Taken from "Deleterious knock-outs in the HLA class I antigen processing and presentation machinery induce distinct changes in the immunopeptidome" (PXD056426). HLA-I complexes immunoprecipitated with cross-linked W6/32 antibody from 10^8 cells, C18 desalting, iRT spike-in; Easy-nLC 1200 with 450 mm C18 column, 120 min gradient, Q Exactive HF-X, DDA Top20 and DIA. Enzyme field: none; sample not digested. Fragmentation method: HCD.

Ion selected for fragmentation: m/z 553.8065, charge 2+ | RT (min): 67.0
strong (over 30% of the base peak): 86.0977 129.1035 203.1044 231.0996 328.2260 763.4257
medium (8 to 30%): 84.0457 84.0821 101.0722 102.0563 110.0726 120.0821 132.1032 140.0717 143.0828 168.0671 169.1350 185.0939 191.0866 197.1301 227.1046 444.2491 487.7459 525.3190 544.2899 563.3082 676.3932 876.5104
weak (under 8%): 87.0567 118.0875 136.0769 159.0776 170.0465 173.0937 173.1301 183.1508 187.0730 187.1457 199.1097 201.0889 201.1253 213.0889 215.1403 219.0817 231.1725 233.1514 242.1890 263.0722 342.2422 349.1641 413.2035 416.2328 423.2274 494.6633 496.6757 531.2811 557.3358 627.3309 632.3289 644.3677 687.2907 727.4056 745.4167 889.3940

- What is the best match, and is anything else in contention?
  #1 TEISLKDSTL: confident

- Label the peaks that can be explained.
  84.0457 E-H2O immonium
84.0821 K-NH3 immonium
86.0977 L/I immonium
102.0563 E immonium
132.1032 y1
173.1301 int IS-CO
201.1253 int IS
203.1044 a2
213.0889 b2-H2O
215.1403 y2-H2O
231.0996 b2
233.1514 y2
242.1890 int LK
413.2035 b4-H2O
444.2491 int SLKD
563.3082 y5
676.3932 y6
745.4167 y7-H2O
763.4257 y7
876.5104 y8

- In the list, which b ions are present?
  b2.

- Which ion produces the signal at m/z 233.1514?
  mz=233.1514; ion=y2; description=the last 2 residues (TL), charge 1+